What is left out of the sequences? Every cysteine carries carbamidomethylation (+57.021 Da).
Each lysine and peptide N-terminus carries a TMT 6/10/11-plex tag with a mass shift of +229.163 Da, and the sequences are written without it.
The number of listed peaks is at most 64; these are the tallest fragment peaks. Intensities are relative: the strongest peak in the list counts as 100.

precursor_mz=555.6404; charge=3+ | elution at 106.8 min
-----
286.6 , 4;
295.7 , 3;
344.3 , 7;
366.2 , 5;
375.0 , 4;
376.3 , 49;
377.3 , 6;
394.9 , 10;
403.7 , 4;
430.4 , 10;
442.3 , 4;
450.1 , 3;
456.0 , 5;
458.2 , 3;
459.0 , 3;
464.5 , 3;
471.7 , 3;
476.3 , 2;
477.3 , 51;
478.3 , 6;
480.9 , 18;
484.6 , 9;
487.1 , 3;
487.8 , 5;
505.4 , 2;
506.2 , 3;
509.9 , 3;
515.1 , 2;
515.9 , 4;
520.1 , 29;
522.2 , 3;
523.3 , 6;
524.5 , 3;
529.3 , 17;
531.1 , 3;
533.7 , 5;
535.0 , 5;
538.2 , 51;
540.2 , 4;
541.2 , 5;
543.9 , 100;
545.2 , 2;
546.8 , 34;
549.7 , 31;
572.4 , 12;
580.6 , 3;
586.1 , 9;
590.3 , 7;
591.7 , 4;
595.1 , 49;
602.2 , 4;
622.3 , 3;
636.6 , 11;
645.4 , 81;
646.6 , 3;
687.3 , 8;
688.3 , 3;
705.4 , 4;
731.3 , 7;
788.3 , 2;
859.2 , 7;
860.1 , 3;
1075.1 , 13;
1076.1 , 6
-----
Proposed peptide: WWEQTDLTK - near certain
Modifications: only the fixed ones
Formula: C72[13C]8H119N15[15N]2O21
Theoretical neutral mass: 1663.8976 Da
Precursor mass error: +1.1 ppm
Bonds covered: 7 of 8
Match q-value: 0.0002
Protein match: Leucine-rich repeat-containing protein 40 (LRRC40, Q9H9A6)
Taxon: Homo sapiens
Order not fixed by the main ion series: W1-W2
Labelled peaks: 376.3: y1; 377.3: y1 M+1; 394.9: y5-H2O^2; 403.7: y5^2; 430.4: b4^2; 477.3: y2; 478.3: y2 M+1; 480.9: b5^2; 529.3: b6-H2O^2; 538.2: b6^2; 549.7: precursor-H2O^3; 572.4: y3-H2O; 586.1: b7-H2O^2 or b7-NH3^2; 590.3: y3; 595.1: b7^2; 602.2: b2; 645.4: b8^2; 705.4: y4; 731.3: b3; 859.2: b4; 860.1: b4 M+1; 1075.1: b6; 1076.1: b6 M+1

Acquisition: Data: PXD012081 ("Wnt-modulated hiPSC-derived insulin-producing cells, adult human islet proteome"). This sample is of Homo sapiens origin. Recorded for this sample: run type: fraction series; material: hiPSC-derived pancreatic endocrine cells and adult pancreatic islets (mixed in TMT pool); extract: basic pH reversed-phase peptide fraction. Peptides were generated by digestion with trypsin. Fragment spectra were generated by CID and measured on Orbitrap Fusion. The fragment scans are low resolution (about ±0.5 m/z).